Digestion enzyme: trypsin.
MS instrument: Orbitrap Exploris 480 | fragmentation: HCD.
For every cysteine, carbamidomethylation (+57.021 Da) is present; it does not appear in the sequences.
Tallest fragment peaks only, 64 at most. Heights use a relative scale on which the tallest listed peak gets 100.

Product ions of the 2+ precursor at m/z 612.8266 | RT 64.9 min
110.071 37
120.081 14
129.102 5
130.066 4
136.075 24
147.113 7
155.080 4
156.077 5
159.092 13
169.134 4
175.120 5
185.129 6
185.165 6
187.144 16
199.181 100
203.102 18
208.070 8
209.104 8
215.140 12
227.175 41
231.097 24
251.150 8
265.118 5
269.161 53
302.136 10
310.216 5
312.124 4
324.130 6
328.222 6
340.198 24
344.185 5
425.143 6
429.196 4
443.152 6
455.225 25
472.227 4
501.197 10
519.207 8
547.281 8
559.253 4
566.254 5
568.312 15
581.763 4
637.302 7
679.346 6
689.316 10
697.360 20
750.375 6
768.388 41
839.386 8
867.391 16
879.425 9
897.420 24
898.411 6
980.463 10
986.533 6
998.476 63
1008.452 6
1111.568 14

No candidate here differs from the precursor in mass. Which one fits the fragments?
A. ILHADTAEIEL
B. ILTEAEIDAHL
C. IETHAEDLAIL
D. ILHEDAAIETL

B fits best.

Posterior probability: 99%
Peak annotations: [(269.161, "y2"), (340.198, "y3"), (455.225, "y4"), (568.312, "y5"), (697.360, "y6"), (768.388, "y7"), (897.420, "y8"), (998.476, "y9"), (1111.568, "y10"), (227.175, "b2"), (328.222, "b3"), (547.281, "b10++"), (251.150, "y2-H2O"), (679.346, "y6-H2O"), (750.375, "y7-H2O"), (879.425, "y8-H2O"), (980.463, "y9-H2O"), (310.216, "b3-H2O"), (199.181, "a2"), (187.144, "internal-LT-CO"), (203.102, "internal-TE-CO"), (209.104, "internal-AH"), (215.140, "internal-LT"), (231.097, "internal-TE"), (302.136, "internal-TEA"), (324.130, "internal-DAH"), (429.196, "internal-AEID"), (110.071, "H immonium")]